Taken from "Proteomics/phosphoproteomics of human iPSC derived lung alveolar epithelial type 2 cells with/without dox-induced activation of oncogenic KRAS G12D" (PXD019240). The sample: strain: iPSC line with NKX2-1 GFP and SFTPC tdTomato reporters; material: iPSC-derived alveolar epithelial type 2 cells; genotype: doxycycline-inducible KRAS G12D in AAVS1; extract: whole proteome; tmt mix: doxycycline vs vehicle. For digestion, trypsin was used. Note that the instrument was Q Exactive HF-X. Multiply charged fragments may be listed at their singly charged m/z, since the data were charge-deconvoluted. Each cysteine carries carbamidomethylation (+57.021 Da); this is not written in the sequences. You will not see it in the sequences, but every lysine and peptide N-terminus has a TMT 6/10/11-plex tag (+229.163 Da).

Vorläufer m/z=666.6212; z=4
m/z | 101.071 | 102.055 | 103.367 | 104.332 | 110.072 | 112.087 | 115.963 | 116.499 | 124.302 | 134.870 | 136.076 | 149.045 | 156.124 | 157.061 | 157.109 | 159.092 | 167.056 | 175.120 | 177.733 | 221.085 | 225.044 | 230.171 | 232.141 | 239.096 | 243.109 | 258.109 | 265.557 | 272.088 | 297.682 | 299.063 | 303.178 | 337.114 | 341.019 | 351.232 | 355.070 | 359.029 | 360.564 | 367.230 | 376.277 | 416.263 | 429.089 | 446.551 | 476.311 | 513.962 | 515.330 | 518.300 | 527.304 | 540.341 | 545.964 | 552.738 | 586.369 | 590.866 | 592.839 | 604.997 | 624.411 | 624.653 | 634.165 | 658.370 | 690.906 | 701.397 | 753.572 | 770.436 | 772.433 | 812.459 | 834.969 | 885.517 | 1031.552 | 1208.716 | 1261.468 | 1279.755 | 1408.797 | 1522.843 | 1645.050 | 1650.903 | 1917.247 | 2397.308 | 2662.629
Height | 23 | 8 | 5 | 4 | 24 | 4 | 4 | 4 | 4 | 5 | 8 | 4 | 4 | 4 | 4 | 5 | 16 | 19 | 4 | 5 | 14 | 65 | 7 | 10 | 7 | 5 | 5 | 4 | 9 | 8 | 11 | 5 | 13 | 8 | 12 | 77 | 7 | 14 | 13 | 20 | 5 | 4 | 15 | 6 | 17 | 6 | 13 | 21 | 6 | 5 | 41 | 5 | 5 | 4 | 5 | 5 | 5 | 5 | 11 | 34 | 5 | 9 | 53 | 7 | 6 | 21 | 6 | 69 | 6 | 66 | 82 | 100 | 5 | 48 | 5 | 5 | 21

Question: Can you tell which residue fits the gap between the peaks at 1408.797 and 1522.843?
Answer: Taking the difference yields 114.046, in agreement with asparagine (N), residue mass 114.043.

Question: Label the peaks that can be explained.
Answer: [(175.120, "y1"), (232.141, "y2"), (303.178, "y3"), (416.263, "y4"), (515.330, "y5"), (586.369, "y6"), (701.397, "y7"), (772.433, "y8"), (885.517, "y9"), (367.230, "b1"), (297.682, "b3^2"), (476.311, "b4^2"), (540.341, "b5^2"), (360.564, "b5^3"), (1208.716, "b6"), (1279.755, "b7"), (1408.797, "b8"), (1522.843, "b9"), (1650.903, "b10"), (157.109, "y1-18"), (243.109, "internal-NQ"), (258.109, "internal-QE"), (101.071, "immonium Q"), (102.055, "immonium E"), (110.072, "immonium H"), (112.087, "immonium R-17"), (230.171, "cleaved tag")]

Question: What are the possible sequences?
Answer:
* HVQKQEAENQQLADAVLAGR (high, 99%)

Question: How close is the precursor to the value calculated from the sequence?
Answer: The calculated value is m/z 666.6212, and the resulting error is 0.0 ppm.